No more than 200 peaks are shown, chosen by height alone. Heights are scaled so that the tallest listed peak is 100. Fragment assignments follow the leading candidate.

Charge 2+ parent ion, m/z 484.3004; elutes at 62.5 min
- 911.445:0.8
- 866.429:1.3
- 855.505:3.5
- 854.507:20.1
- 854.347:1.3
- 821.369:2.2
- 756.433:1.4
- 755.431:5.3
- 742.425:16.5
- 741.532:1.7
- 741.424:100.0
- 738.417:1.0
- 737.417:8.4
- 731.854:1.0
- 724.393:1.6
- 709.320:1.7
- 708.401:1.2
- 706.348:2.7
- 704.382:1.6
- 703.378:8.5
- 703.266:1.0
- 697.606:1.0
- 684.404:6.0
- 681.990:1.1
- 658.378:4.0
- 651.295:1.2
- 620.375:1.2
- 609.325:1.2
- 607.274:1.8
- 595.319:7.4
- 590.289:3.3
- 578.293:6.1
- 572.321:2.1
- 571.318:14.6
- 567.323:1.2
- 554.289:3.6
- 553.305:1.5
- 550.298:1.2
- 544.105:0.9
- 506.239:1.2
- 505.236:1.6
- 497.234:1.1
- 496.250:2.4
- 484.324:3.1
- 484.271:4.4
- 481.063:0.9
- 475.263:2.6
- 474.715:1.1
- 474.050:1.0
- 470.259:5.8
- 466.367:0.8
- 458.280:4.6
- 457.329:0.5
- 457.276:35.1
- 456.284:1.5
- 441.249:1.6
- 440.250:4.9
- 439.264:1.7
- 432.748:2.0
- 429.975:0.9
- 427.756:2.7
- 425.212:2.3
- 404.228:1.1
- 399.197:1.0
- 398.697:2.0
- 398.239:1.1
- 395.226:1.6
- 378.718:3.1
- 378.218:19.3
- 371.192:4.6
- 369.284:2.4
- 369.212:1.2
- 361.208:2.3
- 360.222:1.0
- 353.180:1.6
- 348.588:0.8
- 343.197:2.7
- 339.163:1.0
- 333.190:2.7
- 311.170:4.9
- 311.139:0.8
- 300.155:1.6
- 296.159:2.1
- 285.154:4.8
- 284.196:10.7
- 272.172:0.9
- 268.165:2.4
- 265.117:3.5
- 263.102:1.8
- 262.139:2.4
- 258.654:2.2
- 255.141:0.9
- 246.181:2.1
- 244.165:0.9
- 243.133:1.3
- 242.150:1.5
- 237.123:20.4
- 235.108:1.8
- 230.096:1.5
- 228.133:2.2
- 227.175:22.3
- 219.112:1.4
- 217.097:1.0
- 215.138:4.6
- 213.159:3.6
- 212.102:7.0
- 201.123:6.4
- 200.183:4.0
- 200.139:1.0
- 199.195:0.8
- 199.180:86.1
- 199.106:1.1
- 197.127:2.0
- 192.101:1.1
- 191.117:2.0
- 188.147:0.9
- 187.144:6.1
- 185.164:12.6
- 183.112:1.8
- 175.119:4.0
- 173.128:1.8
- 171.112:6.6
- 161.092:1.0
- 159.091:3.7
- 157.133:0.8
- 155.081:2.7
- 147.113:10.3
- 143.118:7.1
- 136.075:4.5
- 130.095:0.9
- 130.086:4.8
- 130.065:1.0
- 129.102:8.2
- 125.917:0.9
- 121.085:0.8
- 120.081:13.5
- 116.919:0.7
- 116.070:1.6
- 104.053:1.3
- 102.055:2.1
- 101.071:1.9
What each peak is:
| m/z | ion |
|---|---|
| 147.113 | y1+ +K |
| 246.181 | y2+ +V |
| 360.222 | y3+ +N |
| 457.276 | y4+ +P |
| 571.318 | y5+ +N |
| 684.404 | y6+ +L |
| 741.424 | y7+ +G |
| 854.507 | y8+ +L |
| 427.756 | y8++ |
| 227.175 | b2+ +LL |
| 284.196 | b3+ +G |
| 129.102 | y1-H2O+ |
| 130.086 | y1-NH3+ |
| 343.197 | y3-NH3+ |
| 439.264 | y4-H2O+ |
| 440.250 | y4-NH3+ |
| 554.289 | y5-NH3+ |
| 724.393 | y7-NH3+ |
| 199.180 | a2+ |
| 143.118 | int. LG-CO |
| 171.112 | int. LG |
| 200.139 | int. LN-CO |
| 212.102 | int. NP |
| 228.133 | int. LN |
| 285.154 | int. GLN |
| 311.170 | int. PNV |
| 398.239 | int. LGLN |
| 425.212 | int. NPNV |
| 200.183 | a2+ 13C |
| 458.280 | y4+ 13C |
| 572.321 | y5+ 13C |
| 742.425 | y7+ 13C |
| 855.505 | y8+ 13C |
Interpretation: LLGLNPNVK
Chance of being right: 99%
Formula: C44H78N12O12
Matched intensity: 59%
Cleavages seen: 8 of 8
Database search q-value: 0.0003
Observed mass: 966.586 Da

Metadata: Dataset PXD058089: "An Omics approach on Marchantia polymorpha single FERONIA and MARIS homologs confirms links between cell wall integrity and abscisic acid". Sample source (organism): Marchantia polymorpha. Sample conditions: run type: fraction series; material: thallus with rhizoids; pooled conditions: Tak-1, Tak-2, Mpfer-1, Mpmri-1; extract: strong cation exchange fractionation; fraction: SCX fraction 5. The protease used was trypsin. Instrument = Q Exactive Plus; fragmentation = HCD.